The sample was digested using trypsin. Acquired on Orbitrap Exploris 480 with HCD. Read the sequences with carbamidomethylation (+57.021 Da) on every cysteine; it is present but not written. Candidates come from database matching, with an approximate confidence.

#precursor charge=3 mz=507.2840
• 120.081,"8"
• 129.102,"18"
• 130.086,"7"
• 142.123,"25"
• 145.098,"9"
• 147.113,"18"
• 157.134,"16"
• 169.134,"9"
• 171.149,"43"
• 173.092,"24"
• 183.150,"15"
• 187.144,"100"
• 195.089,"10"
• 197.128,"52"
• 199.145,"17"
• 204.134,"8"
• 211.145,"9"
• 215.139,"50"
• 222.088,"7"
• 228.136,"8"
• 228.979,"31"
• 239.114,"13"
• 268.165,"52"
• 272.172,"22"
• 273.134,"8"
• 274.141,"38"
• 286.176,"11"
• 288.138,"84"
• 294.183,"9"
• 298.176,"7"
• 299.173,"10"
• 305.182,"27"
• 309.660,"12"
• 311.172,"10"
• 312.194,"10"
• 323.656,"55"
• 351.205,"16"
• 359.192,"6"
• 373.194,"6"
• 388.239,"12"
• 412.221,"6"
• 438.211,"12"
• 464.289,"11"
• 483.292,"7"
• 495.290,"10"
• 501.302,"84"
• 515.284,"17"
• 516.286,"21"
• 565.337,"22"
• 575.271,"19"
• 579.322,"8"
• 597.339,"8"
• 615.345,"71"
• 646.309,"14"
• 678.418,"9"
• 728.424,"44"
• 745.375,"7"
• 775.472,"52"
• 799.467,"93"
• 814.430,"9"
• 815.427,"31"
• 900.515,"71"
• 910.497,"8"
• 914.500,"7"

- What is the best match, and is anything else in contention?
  {"THAQHAVPITLGFK": 0.99}

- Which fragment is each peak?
  147.113 (y1+), 294.183 (y2+), 351.205 (y3+), 464.289 (y4+), 565.337 (y5+), 678.418 (y6+), 775.472 (y7+), 388.239 (y7++), 239.114 (b2+), 438.211 (b4+), 575.271 (b5+), 288.138 (b5++), 646.309 (b6+), 323.656 (b6++), 745.375 (b7+), 373.194 (b7++), 129.102 (y1-H2O+), 130.086 (y1-NH3+), 597.339 (y11-NH3++), 268.165 (internal-AVP), 312.194 (internal-PIT), 120.081 (imm. F)

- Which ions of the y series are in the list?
  y1, y2, y3, y4, y5, y6 and y7.